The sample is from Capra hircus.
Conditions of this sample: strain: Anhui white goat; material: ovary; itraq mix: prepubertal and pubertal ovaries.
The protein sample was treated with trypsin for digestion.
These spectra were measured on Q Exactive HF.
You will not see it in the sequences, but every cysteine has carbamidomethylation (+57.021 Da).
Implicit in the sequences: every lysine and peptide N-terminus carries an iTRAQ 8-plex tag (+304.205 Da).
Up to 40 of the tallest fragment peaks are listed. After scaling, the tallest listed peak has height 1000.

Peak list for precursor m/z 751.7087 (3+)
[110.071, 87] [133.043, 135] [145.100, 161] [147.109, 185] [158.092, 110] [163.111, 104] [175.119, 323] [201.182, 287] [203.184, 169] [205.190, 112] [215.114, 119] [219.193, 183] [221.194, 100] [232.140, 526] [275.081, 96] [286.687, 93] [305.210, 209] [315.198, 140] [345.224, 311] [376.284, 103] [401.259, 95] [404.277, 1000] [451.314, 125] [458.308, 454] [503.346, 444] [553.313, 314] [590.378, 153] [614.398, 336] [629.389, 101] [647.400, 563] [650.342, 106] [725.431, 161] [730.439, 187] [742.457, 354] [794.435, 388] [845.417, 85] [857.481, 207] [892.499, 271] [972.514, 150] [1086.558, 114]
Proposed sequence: VVSGM(ox)VNCNDDQGVLLGR, 99%
Modified residues: oxidation on M5
Formula: C85[13C]7H157N28[15N]O32S2
Monoisotopic mass: 2252.1196 Da
Share of listed intensity explained: 69%
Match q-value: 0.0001
Measured neutral mass: 2252.104 Da
Interpreted peaks: immonium C(cam) 133.043; y1-NH3 158.092; y1 175.119; y2-NH3 215.114; y2 232.140; int NC 275.081; y3 345.224; a1 376.284; b1 404.277; y4 458.308; b2 503.346; b3 590.378; y6 614.398; b4-H2O 629.389; b4 647.400; y7-NH3 725.431; b5-CH4SO 730.439; y7 742.457; b5 794.435; y8 857.481; y9 972.514; y10 1086.558